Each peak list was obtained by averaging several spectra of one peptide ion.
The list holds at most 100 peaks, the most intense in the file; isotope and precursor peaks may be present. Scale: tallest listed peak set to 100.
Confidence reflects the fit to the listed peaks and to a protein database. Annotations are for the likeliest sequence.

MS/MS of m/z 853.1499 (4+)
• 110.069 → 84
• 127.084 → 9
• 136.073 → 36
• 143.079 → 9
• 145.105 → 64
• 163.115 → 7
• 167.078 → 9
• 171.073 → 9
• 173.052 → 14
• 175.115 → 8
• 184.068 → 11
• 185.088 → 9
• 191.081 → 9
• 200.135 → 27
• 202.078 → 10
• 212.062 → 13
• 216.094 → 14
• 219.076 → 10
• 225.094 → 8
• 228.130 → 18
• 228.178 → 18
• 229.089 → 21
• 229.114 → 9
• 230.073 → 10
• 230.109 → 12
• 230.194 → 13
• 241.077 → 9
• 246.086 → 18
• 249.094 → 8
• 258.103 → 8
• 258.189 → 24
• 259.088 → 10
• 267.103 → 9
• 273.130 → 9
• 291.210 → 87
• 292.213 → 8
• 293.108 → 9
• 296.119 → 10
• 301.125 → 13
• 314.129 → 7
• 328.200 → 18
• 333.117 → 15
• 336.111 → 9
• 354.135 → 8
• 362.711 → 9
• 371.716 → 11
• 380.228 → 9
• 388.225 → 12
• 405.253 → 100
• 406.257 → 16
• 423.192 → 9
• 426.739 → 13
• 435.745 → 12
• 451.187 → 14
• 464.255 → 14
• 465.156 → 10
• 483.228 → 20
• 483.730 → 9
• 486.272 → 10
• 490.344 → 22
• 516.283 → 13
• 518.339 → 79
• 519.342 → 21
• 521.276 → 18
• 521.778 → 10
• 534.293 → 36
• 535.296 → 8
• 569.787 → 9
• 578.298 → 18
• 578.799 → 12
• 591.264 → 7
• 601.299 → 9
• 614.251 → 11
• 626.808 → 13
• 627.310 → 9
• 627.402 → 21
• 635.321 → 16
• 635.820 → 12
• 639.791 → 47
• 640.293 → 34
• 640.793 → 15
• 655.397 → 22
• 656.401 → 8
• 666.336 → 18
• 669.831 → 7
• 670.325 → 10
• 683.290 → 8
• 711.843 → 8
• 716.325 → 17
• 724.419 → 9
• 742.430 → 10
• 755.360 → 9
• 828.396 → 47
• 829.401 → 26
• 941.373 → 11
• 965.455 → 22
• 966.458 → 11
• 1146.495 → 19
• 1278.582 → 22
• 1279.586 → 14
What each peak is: 291.210 [y1+] | 534.293 [y3+] | 828.396 [y5+] | 965.455 [y6+] | 483.228 [y6++] | 591.264 [y8++] | 1278.582 [y9+] | 639.791 [y9++] | 258.189 [b1+] | 405.253 [b2+] | 518.339 [b3+] | 655.397 [b4+] | 328.200 [b4++] | 742.430 [b5+] | 371.716 [b5++] | 435.745 [b6++] | 464.255 [b7++] | 521.276 [b8++] | 578.298 [b9++] | 635.321 [b10++] | 388.225 [y2-NH3+] | 516.283 [y3-H2O+] | 724.419 [b5-H2O+] | 362.711 [b5-H2O++] | 426.739 [b6-H2O++] | 569.787 [b9-NH3++] | 626.808 [b10-NH3++] | 669.831 [b11-H2O++] | 670.325 [b11-NH3++] | 230.194 [a1+] | 490.344 [a3+] | 627.402 [a4+] | 167.078 [internal-PS-H2O] | 184.068 [internal-NS-H2O] | 185.088 [internal-PS] | 191.081 [internal-SM-CO] | 200.135 [internal-NI-CO] | 202.078 [internal-NS] | 216.094 [internal-SQ] | 219.076 [internal-SM] | 225.094 [internal-HS] | 228.130 [internal-NI] | 229.089 [internal-NN] | 230.073 [internal-ND] | 246.086 [internal-MN] | 249.094 [internal-EH-H2O] | 267.103 [internal-EH] | 273.130 [internal-HY-CO] | 296.119 [internal-PSE-H2O] | 301.125 [internal-HY] | 314.129 [internal-PSE] | 333.117 [internal-SMN] | 354.135 [internal-SEH] | 451.187 [internal-PSEH] | 614.251 [internal-PSEHY] | 110.069 [H immonium] | 136.073 [Y immonium] | 145.105 [whole tag] | 292.213 [y1+ 13C] | 406.257 [b2+ 13C] | 483.730 [y6++ 13C] | 519.342 [b3+ 13C] | 521.778 [b8++ 13C] | 535.296 [y3+ 13C] | 578.799 [b9++ 13C] | 627.310 [b10-NH3++ 13C] | 635.820 [b10++ 13C] | 640.293 [y9++ 13C] | 640.793 [y9++ 13C2] | 656.401 [b4+ 13C] | 829.401 [y5+ 13C] | 966.458 [y6+ 13C] | 1279.586 [y9+ 13C]
Proposed sequence: [iTRAQ4plex]-IFLHSQGNNNSTSMNINDPSEHYMENK[iTRAQ4plex] (0.99)
Modified residues: an iTRAQ 4-plex tag on the N-terminus and an iTRAQ 4-plex tag on K27; Formula: C138[13C]6H221N41[15N]2O49S2; Explained intensity: 83%; Backbone bonds with an ion: 16 of 26; Order not shown by the fragments: S11-D18, S20-E21, Y23-M24, E25-N26

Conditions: Source species: Plasmodium falciparum. The fragments were produced by HCD.